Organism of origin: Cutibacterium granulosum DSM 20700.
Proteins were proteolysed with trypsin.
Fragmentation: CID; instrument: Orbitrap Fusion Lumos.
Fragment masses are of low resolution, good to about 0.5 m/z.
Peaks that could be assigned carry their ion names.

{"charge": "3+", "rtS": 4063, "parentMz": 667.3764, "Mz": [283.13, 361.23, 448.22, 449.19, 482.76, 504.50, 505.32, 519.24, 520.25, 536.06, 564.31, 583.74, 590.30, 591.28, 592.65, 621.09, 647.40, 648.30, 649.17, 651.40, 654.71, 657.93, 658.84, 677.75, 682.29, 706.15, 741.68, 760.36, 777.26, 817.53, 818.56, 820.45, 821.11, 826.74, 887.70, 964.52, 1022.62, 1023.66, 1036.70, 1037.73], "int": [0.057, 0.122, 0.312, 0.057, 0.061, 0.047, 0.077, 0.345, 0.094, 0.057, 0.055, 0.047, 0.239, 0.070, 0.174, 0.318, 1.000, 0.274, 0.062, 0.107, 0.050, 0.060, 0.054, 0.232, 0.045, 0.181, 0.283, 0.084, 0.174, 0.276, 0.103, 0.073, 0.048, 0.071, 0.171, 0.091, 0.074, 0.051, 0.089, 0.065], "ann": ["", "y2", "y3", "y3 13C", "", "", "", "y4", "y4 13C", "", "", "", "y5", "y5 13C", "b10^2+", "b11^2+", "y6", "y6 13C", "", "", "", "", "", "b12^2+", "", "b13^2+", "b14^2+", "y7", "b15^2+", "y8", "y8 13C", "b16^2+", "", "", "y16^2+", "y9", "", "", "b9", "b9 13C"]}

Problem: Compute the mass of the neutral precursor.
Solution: It is 1999.107 Da, since (m/z − 1.00728) × 3 gives that value.

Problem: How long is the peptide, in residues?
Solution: It contains 18 residues.

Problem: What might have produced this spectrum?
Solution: LLSQLRDPLFGLGAASWR [99%]

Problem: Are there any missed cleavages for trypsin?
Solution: Number missed: 1, directly after R6.

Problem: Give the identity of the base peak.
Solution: The m/z 647.40 peak is y6, meaning the last 6 residues (GAASWR), charge 1+.

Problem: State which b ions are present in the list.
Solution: b9, b10, b11, b12, b13, b14, b15 and b16.